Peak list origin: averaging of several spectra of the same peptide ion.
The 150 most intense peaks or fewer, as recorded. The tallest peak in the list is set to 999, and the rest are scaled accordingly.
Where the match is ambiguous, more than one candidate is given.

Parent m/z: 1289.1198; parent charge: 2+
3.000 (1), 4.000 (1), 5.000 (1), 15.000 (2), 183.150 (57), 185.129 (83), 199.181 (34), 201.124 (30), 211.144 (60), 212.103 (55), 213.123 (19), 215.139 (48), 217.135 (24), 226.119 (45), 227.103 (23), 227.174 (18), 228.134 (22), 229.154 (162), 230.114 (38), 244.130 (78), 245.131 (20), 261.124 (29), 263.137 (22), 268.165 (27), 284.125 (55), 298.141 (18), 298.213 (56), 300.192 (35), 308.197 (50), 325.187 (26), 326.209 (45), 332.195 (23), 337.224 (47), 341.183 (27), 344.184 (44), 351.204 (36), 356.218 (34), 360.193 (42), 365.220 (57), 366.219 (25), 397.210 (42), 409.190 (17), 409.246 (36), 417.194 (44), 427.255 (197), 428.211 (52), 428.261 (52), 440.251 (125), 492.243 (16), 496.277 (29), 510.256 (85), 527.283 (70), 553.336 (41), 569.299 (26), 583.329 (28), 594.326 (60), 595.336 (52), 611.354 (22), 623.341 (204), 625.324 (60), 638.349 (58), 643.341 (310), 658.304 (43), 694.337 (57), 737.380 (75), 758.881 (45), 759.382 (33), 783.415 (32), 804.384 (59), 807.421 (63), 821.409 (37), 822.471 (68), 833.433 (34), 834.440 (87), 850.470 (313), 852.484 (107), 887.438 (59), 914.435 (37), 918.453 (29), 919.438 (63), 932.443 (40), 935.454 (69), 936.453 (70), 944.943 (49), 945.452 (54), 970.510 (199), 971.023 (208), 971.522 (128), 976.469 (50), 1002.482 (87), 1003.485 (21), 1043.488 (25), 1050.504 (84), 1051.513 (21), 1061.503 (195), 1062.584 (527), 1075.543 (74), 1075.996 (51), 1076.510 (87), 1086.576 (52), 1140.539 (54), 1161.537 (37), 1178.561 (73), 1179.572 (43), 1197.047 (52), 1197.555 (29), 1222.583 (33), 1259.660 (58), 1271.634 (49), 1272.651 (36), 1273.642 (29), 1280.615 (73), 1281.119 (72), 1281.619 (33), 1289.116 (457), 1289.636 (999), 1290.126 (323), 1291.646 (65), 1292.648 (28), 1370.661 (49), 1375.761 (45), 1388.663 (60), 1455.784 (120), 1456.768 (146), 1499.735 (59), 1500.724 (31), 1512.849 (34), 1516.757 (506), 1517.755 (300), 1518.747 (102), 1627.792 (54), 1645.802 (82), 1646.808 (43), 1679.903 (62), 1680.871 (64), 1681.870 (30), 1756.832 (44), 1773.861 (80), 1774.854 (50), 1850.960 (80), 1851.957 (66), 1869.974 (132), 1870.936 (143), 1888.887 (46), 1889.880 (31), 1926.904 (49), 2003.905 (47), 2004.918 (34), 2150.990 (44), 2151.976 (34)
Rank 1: ALLEFDDQEPQLQNEIREMMK
Certainty: 0.99
Other candidates: none
Modifications: none
Monoisotopic mass: 2576.2251 Da
Bond coverage: 15 of 20
Peak labels:
ion	m/z
precursor(2+) M+1	1289.636
y12	1516.757
precursor(2+)	1289.116
precursor(2+) M+2	1290.126
y12 M+1	1517.755
b4	427.255
y12 M+2	1518.747
b18-NH3(2+)	1076.510
y8	1050.504
b2	185.129
y13	1645.802
y14	1773.861
y9	1178.561
precursor-NH3(2+)	1280.615
precursor-NH3(2+) M+1	1281.119
y7	936.453
y10	1291.646
y7-NH3	919.438
y6	807.421
b7	804.384
y14(2+)	887.438
y12-NH3	1499.735
y5	694.337
b3	298.213
y13-H2O	1627.792
y18(2+)	1140.539
y15(2+) M+1	945.452
y19(2+)	1197.047
b4 M+1	428.261
y17(2+)	1075.996
y14 M+1	1774.854
y15(2+)	944.943
y16	2003.905
y15	1888.887
y12(2+)	758.881
internal REM	417.194
y14-NH3	1756.832
y17	2150.990
y9 M+1	1179.572
y13 M+1	1646.808
b8	932.443
b8-H2O	914.435
y9-NH3	1161.537
b4-H2O	409.246
y16 M+1	2004.918
y17 M+1	2151.976
internal LLE	356.218
precursor-NH3(2+) M+2	1281.619
y12(2+) M+1	759.382
y12-NH3 M+1	1500.724
y15 M+1	1889.880
y19(2+) M+1	1197.555
y2-NH3	261.124
y7-H2O	918.453
y10 M+1	1292.648
b9-H2O	1043.488
y8 M+1	1051.513
y3	409.190

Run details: Sampled organism(s): Escherichia coli. The fragmentation method was HCD.